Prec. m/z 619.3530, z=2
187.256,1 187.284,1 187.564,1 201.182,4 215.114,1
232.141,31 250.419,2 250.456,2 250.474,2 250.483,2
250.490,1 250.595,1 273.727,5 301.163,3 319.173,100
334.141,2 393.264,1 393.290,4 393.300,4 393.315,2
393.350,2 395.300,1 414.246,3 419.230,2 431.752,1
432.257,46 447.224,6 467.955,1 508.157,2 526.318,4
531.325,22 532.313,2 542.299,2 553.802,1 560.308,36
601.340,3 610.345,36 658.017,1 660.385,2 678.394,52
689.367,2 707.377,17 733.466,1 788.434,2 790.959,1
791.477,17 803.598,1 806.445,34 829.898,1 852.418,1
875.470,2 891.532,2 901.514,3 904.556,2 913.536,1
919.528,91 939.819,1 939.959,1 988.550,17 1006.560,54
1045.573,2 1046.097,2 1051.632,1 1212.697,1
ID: ADFLLFVLSGR
Assignment confidence: 99%
Modified residues: none | Elemental formula: C59H92N14O15 | Share of listed intensity explained: 91% | Cleavages seen: 8 of 10 | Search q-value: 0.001 | Precursor neutral mass: 1236.691 Da | Order not shown by the fragments: A1-D2, G10-R11
Peak annotations:
232.141: y2
319.173: y3
432.257: y4
531.325: y5
678.394: y6
791.477: y7
904.556: y8
1051.632: y9
526.318: y9++
334.141: b3
447.224: b4
560.308: b5
707.377: b6
806.445: b7
919.528: b8
1006.560: b9
215.114: y2-NH3
301.163: y3-H2O
414.246: y4-H2O
660.385: y6-H2O
542.299: b5-H2O
689.367: b6-H2O
788.434: b7-H2O
901.514: b8-H2O
988.550: b9-H2O
1045.573: b10-H2O
419.230: a4
532.313: a5
891.532: a8
610.345: prec-H2O++

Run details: The protease here was trypsin. Instrument used: LTQ Orbitrap. Fragmentation used: CID.